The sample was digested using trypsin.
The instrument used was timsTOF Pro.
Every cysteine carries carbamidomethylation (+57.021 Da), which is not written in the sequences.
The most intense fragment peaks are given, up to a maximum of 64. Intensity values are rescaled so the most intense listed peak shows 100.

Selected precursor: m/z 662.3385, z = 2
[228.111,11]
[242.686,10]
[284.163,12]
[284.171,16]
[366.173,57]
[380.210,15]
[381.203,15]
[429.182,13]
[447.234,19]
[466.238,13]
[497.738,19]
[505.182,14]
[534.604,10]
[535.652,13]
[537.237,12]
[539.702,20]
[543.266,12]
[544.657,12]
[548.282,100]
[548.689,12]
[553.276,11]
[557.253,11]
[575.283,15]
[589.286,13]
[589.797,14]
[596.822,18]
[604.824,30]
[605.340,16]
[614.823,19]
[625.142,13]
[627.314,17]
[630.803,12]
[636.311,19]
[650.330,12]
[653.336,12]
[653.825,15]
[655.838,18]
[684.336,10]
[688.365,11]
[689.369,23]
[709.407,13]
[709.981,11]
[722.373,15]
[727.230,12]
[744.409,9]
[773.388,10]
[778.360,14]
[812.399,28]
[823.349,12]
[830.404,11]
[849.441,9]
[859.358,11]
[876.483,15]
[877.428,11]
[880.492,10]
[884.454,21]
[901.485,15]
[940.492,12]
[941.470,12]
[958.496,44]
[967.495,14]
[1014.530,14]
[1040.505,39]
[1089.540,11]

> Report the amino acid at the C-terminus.
Lysine, K.

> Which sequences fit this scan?
DIHGNVLQYHK, secure

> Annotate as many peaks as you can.
284.17 → y2
366.17 → b3
429.18 → int QYH
447.23 → y3
537.24 → b5
548.28 → y9^2+
575.28 → y4
589.29 → b10^2+
604.82 → y10^2+
636.31 → b6
653.34 → p-H2O^2+
653.83 → p-NH3^2+
688.37 → y5
877.43 → b8
884.45 → y7-NH3
901.49 → y7
941.47 → y8-NH3
958.50 → y8
1040.51 → b9